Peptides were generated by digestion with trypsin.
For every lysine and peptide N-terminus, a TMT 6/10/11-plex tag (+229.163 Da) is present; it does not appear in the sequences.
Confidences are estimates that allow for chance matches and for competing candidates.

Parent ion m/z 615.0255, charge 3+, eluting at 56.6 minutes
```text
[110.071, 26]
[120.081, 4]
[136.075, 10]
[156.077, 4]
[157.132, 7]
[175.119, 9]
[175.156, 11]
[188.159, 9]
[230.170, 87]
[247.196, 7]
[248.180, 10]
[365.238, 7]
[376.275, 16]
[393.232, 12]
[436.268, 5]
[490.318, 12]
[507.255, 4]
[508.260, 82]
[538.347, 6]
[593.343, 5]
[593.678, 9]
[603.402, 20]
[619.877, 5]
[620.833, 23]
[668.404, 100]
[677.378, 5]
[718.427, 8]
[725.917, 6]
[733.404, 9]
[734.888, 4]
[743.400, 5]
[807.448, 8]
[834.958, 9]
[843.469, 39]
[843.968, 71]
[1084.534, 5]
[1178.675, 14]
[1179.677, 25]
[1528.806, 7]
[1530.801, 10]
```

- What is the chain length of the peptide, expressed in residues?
  9 residues long.

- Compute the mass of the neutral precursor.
  1842.055 Da, obtained as 3 × (m/z − 1.00728).

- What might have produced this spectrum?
  YDPYKDINK
Confidence: 99%

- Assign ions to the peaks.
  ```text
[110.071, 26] [?]
[120.081, 4] [?]
[136.075, 10] [immonium Y]
[156.077, 4] [?]
[157.132, 7] [?]
[175.119, 9] [?]
[175.156, 11] [?]
[188.159, 9] [?]
[230.170, 87] [tag ion]
[247.196, 7] [?]
[248.180, 10] [?]
[365.238, 7] [a(1)]
[376.275, 16] [y(1)]
[393.232, 12] [b(1)]
[436.268, 5] [?]
[490.318, 12] [y(2)]
[507.255, 4] [?]
[508.260, 82] [b(2)]
[538.347, 6] [y(5)(2+)]
[593.343, 5] [?]
[593.678, 9] [?]
[603.402, 20] [y(3)]
[619.877, 5] [y(6)(2+)]
[620.833, 23] [b(6)(2+)]
[668.404, 100] [y(7)(2+)]
[677.378, 5] [b(7)(2+)]
[718.427, 8] [y(4)]
[725.917, 6] [y(8)(2+)]
[733.404, 9] [int. DPYK]
[734.888, 4] [?]
[743.400, 5] [?]
[807.448, 8] [?]
[834.958, 9] [?]
[843.469, 39] [?]
[843.968, 71] [?]
[1084.534, 5] [?]
[1178.675, 14] [?]
[1179.677, 25] [?]
[1528.806, 7] [?]
[1530.801, 10] [?]
```

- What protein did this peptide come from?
  DNA topoisomerase 2 (TopoII, Q7Z2D0), residues 1103 to 1111.

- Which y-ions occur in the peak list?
  y1, y2, y3, y4, y5, y6, y7 and y8.